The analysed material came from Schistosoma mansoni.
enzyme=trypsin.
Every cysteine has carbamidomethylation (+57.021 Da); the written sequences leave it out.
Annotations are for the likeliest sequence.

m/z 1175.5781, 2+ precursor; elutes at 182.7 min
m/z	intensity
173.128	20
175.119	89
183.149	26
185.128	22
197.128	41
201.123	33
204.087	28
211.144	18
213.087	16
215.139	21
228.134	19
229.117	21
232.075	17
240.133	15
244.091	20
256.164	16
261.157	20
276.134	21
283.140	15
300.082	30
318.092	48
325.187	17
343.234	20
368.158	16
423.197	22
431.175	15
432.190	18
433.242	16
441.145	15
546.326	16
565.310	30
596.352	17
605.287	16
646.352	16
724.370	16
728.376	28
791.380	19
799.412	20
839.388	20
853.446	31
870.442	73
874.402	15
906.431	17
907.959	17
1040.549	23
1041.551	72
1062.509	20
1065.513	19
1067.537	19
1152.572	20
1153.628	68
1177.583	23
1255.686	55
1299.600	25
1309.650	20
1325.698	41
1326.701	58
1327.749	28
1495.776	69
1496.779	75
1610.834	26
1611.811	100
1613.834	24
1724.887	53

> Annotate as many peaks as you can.
175.119 = y1+ +R | 565.310 = y5+ | 728.376 = y6+ +Y | 799.412 = y7+ +A | 870.442 = y8+ +A | 1040.549 = y10+ +GL | 1153.628 = y11+ +L | 1325.698 = y13+ +AT | 185.128 = b2+ +LA | 256.164 = b3+ +A | 791.380 = b7+ | 1495.776 = y15-CH4SO+ | 1326.701 = y13+ iso1 | 1496.779 = y15-CH4SO+ iso1

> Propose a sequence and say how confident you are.
- LAACFLDSM[Oxidation]ATLGLAAYGYGIR [0.99]

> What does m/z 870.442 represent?
m/z 870.442 corresponds to y8+, i.e. the last 8 residues (AAYGYGIR), charge 1+.

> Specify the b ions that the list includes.
b2, b3 and b7.

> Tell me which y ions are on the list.
y1, y5, y6, y7, y8, y10, y11 and y13.